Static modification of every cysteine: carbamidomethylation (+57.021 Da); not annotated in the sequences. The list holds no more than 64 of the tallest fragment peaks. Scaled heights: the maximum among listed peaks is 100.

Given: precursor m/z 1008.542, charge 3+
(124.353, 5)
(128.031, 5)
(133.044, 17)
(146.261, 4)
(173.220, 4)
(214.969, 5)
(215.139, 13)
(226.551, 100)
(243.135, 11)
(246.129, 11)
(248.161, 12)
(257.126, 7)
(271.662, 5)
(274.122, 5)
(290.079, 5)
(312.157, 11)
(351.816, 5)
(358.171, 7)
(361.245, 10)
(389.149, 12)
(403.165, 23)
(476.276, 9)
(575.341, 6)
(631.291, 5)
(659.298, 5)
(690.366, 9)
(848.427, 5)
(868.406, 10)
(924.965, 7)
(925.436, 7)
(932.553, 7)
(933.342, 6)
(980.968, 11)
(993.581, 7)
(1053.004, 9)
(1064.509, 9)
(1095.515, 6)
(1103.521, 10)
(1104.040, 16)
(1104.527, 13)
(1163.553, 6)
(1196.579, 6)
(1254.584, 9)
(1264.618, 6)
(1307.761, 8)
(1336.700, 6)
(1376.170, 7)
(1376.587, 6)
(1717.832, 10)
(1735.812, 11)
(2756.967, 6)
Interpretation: GTVAALKPSPALTVPENITVSEASQLCAAK
Conf.: 60%
Alternative assignments: none of these [40%]
Neutral mass: 3022.604 Da
Marked peaks: 133.044 [imm(C(cam))] | 690.366 [y6] | 848.427 [y8] | 993.581 [b11] | 1064.509 [y10] | 1163.553 [y11] | 1264.618 [y12] | 1717.832 [y16]

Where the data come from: The material is from Fomitopsis pinicola. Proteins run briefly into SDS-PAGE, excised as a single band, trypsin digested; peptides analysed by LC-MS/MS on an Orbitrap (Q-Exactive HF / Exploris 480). Digest: trypsin. Instrument used: Orbitrap Exploris 480.